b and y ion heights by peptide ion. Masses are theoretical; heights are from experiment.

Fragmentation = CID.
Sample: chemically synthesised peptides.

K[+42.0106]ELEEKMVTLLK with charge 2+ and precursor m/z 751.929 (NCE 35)
mz[260.197]=21 = y(2)
mz[300.155]=29 = b(2)
mz[352.722]=3 = y(6)++
mz[373.281]=18 = y(3)
mz[400.213]=3 = b(6)++
mz[413.239]=34 = b(3)
mz[416.770]=3 = y(7)++
mz[474.329]=39 = y(4)
mz[481.291]=3 = y(8)++
mz[515.268]=13 = b(8)++
mz[542.282]=19 = b(4)
mz[545.812]=6 = y(9)++
mz[565.792]=40 = b(9)++
mz[573.397]=29 = y(5)
mz[602.354]=69 = y(10)++
mz[622.334]=29 = b(10)++
mz[666.876]=26 = y(11)++
mz[671.325]=48 = b(5)
mz[678.876]=21 = b(11)++
mz[704.438]=44 = y(6)
mz[799.420]=12 = b(6)
mz[832.532]=54 = y(7)
mz[930.460]=22 = b(7)
mz[961.575]=59 = y(8)
mz[1029.529]=45 = b(8)
mz[1090.618]=76 = y(9)
mz[1130.576]=28 = b(9)
mz[1203.702]=100 = y(10)
mz[1243.660]=48 = b(10)
mz[1332.744]=6 = y(11)
mz[1356.744]=54 = b(11)

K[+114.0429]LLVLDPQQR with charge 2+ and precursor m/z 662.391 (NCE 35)
mz[303.178]=1 = y(2)
mz[356.229]=18 = b(2)
mz[469.313]=41 = b(3)
mz[511.306]=1 = b(8)++
mz[528.289]=100 = y(4)
mz[541.322]=3 = y(9)++
mz[568.382]=41 = b(4)
mz[643.316]=29 = y(5)
mz[681.466]=23 = b(5)
mz[756.400]=48 = y(6)
mz[796.493]=51 = b(6)
mz[855.468]=46 = y(7)
mz[968.552]=49 = y(8)
mz[1021.604]=1 = b(8)
mz[1081.636]=2 = y(9)
mz[1149.663]=2 = b(9)

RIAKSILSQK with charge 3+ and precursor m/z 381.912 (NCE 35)
mz[147.113]=5 = y(1)
mz[235.166]=5 = b(4)++
mz[238.147]=3 = y(4)++
mz[270.192]=10 = b(2)
mz[275.171]=2 = y(2)
mz[278.682]=10 = b(5)++
mz[294.689]=4 = y(5)++
mz[335.224]=16 = b(6)++
mz[338.205]=7 = y(6)++
mz[341.230]=22 = b(3)
mz[362.203]=37 = y(3)
mz[391.766]=4 = b(7)++
mz[402.253]=2 = y(7)++
mz[435.282]=3 = b(8)++
mz[469.325]=100 = b(4)
mz[475.287]=92 = y(4)
mz[494.314]=1 = y(9)++
mz[499.311]=7 = b(9)++
mz[556.357]=4 = b(5)
mz[588.372]=18 = y(5)
mz[669.441]=2 = b(6)
mz[675.404]=13 = y(6)

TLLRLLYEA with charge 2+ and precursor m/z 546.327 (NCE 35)
mz[215.139]=5 = b(2)
mz[219.098]=6 = y(2)
mz[328.223]=1 = b(3)
mz[382.161]=41 = y(3)
mz[382.719]=8 = y(6)++
mz[437.281]=5 = b(7)++
mz[484.324]=5 = b(4)
mz[495.245]=3 = y(4)
mz[501.803]=100 = b(8)++
mz[597.408]=5 = b(5)
mz[608.329]=3 = y(5)
mz[710.492]=77 = b(6)
mz[764.430]=4 = y(6)
mz[873.556]=32 = b(7)
mz[877.514]=18 = y(7)
mz[1002.598]=2 = b(8)

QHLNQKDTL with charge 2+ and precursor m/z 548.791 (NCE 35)
mz[233.150]=17 = y(2)
mz[266.125]=9 = b(2)
mz[311.159]=2 = b(5)++
mz[348.177]=4 = y(3)
mz[375.206]=7 = b(6)++
mz[379.209]=28 = b(3)
mz[416.232]=2 = y(7)++
mz[432.720]=13 = b(7)++
mz[476.271]=22 = y(4)
mz[483.244]=100 = b(8)++
mz[484.762]=15 = y(8)++
mz[493.252]=11 = b(4)
mz[604.330]=22 = y(5)
mz[718.373]=39 = y(6)
mz[749.405]=4 = b(6)
mz[831.457]=26 = y(7)
mz[864.432]=7 = b(7)
mz[968.516]=2 = y(8)

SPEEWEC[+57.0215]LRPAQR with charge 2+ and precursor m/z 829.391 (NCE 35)
mz[303.178]=3 = y(2)
mz[314.135]=6 = b(3)
mz[370.730]=2 = y(6)++
mz[374.215]=3 = y(3)
mz[443.177]=9 = b(4)
mz[450.745]=13 = y(7)++
mz[471.267]=80 = y(4)
mz[515.267]=5 = y(8)++
mz[594.261]=4 = b(9)++
mz[608.306]=83 = y(9)++
mz[627.369]=7 = y(5)
mz[629.257]=10 = b(5)
mz[642.788]=1 = b(10)++
mz[672.828]=100 = y(10)++
mz[678.306]=2 = b(11)++
mz[737.349]=52 = y(11)++
mz[740.453]=15 = y(6)
mz[742.335]=7 = b(12)++
mz[758.299]=18 = b(6)
mz[785.875]=22 = y(12)++
mz[900.483]=27 = y(7)
mz[918.330]=4 = b(7)
mz[1029.526]=2 = y(8)
mz[1031.414]=7 = b(8)
mz[1187.515]=61 = b(9)
mz[1215.605]=1 = y(9)
mz[1284.568]=4 = b(10)
mz[1344.648]=2 = y(10)
mz[1355.605]=4 = b(11)
mz[1483.663]=32 = b(12)

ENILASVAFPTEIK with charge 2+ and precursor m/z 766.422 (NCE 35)
mz[244.093]=3 = b(2)
mz[260.197]=2 = y(2)
mz[357.177]=7 = b(3)
mz[452.761]=8 = y(8)++
mz[470.261]=5 = b(4)
mz[490.287]=2 = y(4)
mz[496.277]=3 = y(9)++
mz[541.298]=11 = b(5)
mz[587.340]=54 = y(5)
mz[588.337]=13 = y(11)++
mz[628.330]=6 = b(6)
mz[644.879]=2 = y(12)++
mz[701.901]=2 = y(13)++
mz[727.398]=12 = b(7)
mz[734.408]=100 = y(6)
mz[798.436]=19 = b(8)
mz[805.445]=78 = y(7)
mz[904.514]=18 = y(8)
mz[945.504]=15 = b(9)
mz[991.546]=47 = y(9)
mz[1062.583]=32 = y(10)
mz[1143.604]=1 = b(11)
mz[1175.667]=15 = y(11)
mz[1272.647]=3 = b(12)
mz[1288.751]=3 = y(12)
mz[1385.731]=6 = b(13)